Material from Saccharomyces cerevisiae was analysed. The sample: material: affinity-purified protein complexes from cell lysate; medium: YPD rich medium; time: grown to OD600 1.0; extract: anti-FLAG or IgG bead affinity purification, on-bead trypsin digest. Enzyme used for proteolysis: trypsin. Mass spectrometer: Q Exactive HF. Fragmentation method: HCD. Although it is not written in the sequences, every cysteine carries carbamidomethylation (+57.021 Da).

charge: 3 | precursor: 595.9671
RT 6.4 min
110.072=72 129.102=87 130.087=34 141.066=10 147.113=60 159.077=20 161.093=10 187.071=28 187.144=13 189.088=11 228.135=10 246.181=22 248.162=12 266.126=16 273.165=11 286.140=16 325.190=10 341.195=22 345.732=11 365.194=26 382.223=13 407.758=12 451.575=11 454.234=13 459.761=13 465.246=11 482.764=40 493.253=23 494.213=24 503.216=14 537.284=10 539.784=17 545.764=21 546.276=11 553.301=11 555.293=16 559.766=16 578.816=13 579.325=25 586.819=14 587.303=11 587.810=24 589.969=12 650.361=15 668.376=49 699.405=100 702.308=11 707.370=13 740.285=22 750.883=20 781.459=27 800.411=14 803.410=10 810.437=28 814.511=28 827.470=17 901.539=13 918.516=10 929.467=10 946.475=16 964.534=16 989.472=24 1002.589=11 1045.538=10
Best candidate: GEVSHDDKHIIVDGHK
Probability: 0.99
Other possibilities: none
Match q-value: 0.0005
Protein match: Glyceraldehyde-3-phosphate dehydrogenase 2 (TDH2, P00358)
Taxon: Saccharomyces cerevisiae
Measured neutral mass: 1784.879 Da
Residues whose order the peaks leave open: G1-E2, H5-D7, V12-D13, G14-H15
Assignments:
- y1 +K, 147.113
- y3 +GH, 341.195
- y5 +VD, 555.293
- y6 +I, 668.376
- y7 +I, 781.459
- y8 +H, 918.516
- y8++, 459.761
- y12++, 707.370
- y13++ +S, 750.883
- y14++ +V, 800.411
- b2 +GE, 187.071
- b3 +V, 286.140
- b7, 740.285
- b10++ +KHI, 559.766
- y1-H2O, 129.102
- y1-NH3, 130.087
- y5-H2O, 537.284
- y6-H2O, 650.361
- y7-H2O++, 382.223
- b9-H2O++, 494.213
- a2, 159.077
- precursor-H2O+++, 589.969
- imm H, 110.072